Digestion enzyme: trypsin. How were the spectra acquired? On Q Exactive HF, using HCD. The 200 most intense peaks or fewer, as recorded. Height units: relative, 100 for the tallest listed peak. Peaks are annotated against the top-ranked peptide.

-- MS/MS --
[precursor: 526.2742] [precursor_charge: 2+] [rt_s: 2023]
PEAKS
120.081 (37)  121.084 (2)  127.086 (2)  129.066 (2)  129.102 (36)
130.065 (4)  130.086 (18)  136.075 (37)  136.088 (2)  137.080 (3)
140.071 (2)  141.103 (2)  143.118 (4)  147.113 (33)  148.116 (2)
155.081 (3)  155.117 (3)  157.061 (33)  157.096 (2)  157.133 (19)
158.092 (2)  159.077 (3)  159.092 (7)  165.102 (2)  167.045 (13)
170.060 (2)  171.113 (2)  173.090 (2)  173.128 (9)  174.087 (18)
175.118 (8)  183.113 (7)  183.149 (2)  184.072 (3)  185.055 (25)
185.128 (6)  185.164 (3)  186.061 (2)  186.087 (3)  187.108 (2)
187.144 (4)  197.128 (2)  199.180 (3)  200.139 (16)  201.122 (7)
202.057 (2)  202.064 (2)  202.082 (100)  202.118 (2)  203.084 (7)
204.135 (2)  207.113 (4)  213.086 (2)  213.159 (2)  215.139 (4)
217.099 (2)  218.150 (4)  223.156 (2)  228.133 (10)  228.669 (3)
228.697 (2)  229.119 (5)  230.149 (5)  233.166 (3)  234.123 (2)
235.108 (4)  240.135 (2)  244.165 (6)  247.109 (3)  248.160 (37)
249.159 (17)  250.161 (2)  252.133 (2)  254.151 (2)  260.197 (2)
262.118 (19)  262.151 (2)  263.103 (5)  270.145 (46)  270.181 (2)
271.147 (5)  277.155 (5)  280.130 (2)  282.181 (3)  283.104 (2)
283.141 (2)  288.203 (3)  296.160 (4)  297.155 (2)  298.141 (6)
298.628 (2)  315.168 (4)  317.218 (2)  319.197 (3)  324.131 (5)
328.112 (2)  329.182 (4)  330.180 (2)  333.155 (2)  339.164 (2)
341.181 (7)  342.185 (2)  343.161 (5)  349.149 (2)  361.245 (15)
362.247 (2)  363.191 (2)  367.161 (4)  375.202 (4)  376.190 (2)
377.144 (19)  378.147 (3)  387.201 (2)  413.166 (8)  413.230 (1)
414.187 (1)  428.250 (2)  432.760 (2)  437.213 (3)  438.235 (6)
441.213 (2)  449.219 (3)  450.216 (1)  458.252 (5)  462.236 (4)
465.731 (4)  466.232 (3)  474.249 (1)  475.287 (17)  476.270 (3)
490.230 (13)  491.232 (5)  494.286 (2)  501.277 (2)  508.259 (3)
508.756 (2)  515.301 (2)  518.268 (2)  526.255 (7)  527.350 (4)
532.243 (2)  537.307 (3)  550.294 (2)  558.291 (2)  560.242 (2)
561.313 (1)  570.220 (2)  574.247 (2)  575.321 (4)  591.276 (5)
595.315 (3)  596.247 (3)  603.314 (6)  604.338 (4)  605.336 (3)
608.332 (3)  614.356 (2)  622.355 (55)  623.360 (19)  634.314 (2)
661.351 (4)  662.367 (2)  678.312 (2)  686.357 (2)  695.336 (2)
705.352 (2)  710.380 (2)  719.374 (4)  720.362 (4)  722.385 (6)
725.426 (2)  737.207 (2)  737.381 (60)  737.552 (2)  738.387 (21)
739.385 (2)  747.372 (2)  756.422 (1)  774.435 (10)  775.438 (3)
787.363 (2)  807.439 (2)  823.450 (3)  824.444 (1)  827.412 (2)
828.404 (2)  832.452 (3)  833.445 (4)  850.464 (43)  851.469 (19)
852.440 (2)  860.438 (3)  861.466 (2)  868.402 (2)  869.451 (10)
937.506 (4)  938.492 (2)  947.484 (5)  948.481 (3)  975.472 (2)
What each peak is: 120.081 [Imm-F], 121.084 [Imm-F isotope], 129.102 [y_1-H2O], 130.086 [y_1-NH3], 147.113 [y_1], 148.116 [y_1 isotope], 174.087 [a_2], 184.072 [b_2-H2O], 185.055 [b_2-NH3], 186.061 [b_2-NH3 isotope], 187.144 [int IT-CO], 197.128 [int IT-H2O], 200.139 [int NL-CO], 201.122 [int LD-CO], 202.082 [b_2], 203.084 [b_2 isotope], 215.139 [int IT], 228.133 [int NL], 229.119 [int LD], 230.149 [y_2-H2O], 234.123 [int FN-CO], 235.108 [int DF-CO], 248.160 [y_2], 262.118 [int FN], 263.103 [int DF], 297.155 [b_3-H2O], 298.141 [b_3-NH3], 315.168 [b_3], 329.182 [int NIT], 343.161 [int NLD], 361.245 [y_3], 362.247 [y_3 isotope], 375.202 [int FNI], 377.144 [int DFN], 378.147 [int DFN isotope], 413.166 [b_4-NH3], 474.249 [y_8-NH3 2+], 475.287 [y_4], 490.230 [int NLDF], 491.232 [int NLDF isotope], 622.355 [y_5], 623.360 [y_5 isotope], 719.374 [y_6-H2O], 720.362 [y_6-NH3], 737.381 [y_6], 738.387 [y_6 isotope], 739.385 [y_6 2nd isotope], 787.363 [b_7-NH3], 832.452 [y_7-H2O], 833.445 [y_7-NH3], 850.464 [y_7], 851.469 [y_7 isotope], 947.484 [y_8-NH3], 948.481 [y_8-NH3 isotope]
Peptide: SNLDFNITK, 99%
Modified residues: none
Formula: C46H74N12O16
Calculated monoisotopic mass: 1050.5346 Da
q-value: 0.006
Order taken from the database: S1-N2